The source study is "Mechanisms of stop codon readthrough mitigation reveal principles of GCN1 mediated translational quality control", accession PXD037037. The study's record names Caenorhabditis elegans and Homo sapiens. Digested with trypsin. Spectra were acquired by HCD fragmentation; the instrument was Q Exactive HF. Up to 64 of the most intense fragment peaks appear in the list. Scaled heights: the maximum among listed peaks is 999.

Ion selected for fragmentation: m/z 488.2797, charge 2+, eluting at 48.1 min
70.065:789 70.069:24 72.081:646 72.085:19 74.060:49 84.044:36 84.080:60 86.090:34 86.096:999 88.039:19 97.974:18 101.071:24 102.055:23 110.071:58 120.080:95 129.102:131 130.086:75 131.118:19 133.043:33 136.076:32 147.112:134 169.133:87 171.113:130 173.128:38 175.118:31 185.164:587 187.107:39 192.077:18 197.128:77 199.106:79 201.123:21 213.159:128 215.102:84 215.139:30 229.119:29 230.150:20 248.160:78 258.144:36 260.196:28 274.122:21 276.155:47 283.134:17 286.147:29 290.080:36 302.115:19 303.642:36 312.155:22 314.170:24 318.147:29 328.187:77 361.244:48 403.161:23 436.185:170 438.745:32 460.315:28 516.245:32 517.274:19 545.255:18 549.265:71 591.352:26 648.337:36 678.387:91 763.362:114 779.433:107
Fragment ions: 86.096 imm. L/I, 70.065 imm. P, 72.081 imm. V, 147.112 y1, 129.102 y1-H2O, 171.113 internal PT-CO, 779.433 y7, 678.387 y6, 169.133 a2, 199.106 internal PT, 248.160 y2, 197.128 b2, 130.086 y1-NH3, 84.080 imm. K-NH3, 74.060 imm. T, 361.244 y3, 438.745 y8++, 516.245 b5, 215.139 internal LT, 318.147 internal SMV, 460.315 y4, 591.352 y5, 230.150 y2-H2O
Putative peptide: VPTSMVLTK
ID confidence: 99%
Modifications: none | Chemical formula: C43H78N10O13S | Theoretical neutral mass: 974.5471 Da | Explained intensity: 63% | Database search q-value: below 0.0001 | Residues whose order the peaks leave open: none
Likely interfering peptide: LVDVIC(+57.02)EK/2 at m/z 488.26, with 213.159 b2, 276.155 y2, 328.187 b3, 436.185 y3, 549.265 y4, 648.337 y5, 763.362 y6